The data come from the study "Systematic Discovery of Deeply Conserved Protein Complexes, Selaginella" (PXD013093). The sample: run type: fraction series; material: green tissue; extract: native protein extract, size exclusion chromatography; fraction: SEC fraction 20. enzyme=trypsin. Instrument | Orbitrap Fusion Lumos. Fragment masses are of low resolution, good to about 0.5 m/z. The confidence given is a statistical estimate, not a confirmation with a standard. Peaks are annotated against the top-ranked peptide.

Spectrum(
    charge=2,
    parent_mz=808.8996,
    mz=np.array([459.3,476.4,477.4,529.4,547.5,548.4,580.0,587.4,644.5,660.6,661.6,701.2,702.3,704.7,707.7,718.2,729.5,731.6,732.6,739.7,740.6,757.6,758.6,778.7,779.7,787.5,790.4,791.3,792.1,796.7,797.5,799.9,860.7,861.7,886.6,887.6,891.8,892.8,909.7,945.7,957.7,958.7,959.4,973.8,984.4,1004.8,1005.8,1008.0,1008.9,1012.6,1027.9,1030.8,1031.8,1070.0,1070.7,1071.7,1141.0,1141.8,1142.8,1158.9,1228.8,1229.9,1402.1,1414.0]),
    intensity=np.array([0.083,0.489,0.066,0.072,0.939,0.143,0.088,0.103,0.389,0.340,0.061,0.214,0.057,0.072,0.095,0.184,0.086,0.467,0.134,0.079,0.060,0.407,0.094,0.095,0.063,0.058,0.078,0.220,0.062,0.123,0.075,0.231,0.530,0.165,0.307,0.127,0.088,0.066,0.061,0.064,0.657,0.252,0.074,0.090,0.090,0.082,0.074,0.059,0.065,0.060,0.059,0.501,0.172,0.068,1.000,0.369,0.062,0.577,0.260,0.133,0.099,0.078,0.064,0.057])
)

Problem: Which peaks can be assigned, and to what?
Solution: b4 (459.3), y5 (476.4), y5 13C (477.4), y6-H2O (529.4), y6 (547.5), y6 13C (548.4), y12++ (580.0), b5 (587.4), b6 or y13++ (644.5), y7 (660.6), y7 13C (661.6), y14++ (718.2), y8 (731.6), y8 13C (732.6), b7 (757.6), b7 13C (758.6), y9 (860.7), y9 13C (861.7), b8 (886.6), b8 13C (887.6), b9 (957.7), b9 13C (958.7), y10 (973.8), y11 (1030.8), y11 13C (1031.8), b10 (1070.7), b10 13C (1071.7), b11 (1141.8), b11 13C (1142.8), y12 (1158.9), b12 (1228.8), b12 13C (1229.9), b14 (1414.0)

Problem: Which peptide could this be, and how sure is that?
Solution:
- [Gln->pyro-Glu]-QAFEQGLEAIASQGGK: 0.99

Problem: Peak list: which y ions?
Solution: y5, y6, y7, y8, y9, y10, y11, y12 and y14.

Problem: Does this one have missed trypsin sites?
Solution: Count: 0.